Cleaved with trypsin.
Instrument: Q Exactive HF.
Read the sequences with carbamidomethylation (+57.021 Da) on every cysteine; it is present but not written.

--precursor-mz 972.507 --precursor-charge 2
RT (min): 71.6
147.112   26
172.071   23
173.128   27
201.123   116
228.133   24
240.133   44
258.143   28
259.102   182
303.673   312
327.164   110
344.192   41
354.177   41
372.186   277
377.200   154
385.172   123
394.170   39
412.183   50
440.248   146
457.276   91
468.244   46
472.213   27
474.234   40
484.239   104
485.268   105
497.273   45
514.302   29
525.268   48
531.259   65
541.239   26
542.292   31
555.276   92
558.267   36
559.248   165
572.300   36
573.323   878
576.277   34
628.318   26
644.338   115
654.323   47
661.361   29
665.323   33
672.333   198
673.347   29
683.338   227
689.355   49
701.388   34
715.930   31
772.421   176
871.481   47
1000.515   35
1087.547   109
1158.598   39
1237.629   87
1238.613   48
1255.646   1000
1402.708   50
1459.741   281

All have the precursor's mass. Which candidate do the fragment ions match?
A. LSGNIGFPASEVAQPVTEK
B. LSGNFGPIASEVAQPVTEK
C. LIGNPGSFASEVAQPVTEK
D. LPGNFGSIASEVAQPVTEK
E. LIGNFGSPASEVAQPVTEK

Final answer: A, LSGNIGFPASEVAQPVTEK.

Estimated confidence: confident
Peak annotations: y1 (147.112) | int GN (172.071) | a2 (173.128) | b2 (201.123) | int NI (228.133) | b3-H2O (240.133) | b3 (258.143) | int SGN (259.102) | a4 (344.192) | b4-H2O (354.177) | b4 (372.186) | y3 (377.200) | int PASE (385.172) | a5 (457.276) | b5-NH3 (468.244) | int PASEV (484.239) | b5 (485.268) | b6-NH3 (525.268) | b6 (542.292) | int PASEVA (555.276) | y5 (573.323) | y12 2+ (628.318) | a7 (661.361) | b7-NH3 (672.333) | b7 (689.355) | y6 (701.388) | y7 (772.421) | y8 (871.481) | y9 (1000.515) | y10 (1087.547) | y11 (1158.598) | y12-H2O (1237.629) | y12-NH3 (1238.613) | y12 (1255.646) | y13 (1402.708) | y14 (1459.741)